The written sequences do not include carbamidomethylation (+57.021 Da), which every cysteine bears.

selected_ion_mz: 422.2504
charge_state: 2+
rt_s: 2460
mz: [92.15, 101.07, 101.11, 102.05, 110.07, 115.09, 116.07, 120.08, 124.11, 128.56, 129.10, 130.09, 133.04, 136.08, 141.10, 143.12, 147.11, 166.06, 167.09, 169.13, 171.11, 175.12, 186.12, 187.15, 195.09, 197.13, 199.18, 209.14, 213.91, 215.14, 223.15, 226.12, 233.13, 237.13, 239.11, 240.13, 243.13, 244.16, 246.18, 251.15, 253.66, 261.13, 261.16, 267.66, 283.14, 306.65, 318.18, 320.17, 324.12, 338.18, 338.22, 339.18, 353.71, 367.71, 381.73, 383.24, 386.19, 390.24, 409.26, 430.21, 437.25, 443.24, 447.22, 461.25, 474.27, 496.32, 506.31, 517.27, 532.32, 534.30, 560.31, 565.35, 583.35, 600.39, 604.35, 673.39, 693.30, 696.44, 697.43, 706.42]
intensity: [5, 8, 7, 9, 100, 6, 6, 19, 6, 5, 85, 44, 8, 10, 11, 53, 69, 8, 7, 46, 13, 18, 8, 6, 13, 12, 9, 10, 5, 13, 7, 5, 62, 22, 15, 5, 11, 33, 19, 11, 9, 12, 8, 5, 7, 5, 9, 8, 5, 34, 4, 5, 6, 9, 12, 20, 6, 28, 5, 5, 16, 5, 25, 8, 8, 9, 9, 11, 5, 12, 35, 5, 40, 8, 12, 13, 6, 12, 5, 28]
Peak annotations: 129.10 (y1-H2O), 147.11 (y1), 143.12 (a2), 130.09 (y1-NH3), 583.35 (b6), 560.31 (y5), 447.22 (y4), 673.39 (y6), 171.11 (b2), 102.05 (immonium E), 318.18 (y3), 261.16 (y2), 101.11 (immonium K)
Candidate peptides:
* GLILEGNK (confidence 0.99)
Mods: none
Matched intensity: 32%
Observed mass: 842.486 Da
Order taken from the database: G1-L2

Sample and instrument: This one is from Cupriavidus metallidurans CH34. Enzymatic digestion was performed using trypsin. Spectra from Orbitrap Exploris 480, fragmentation method HCD.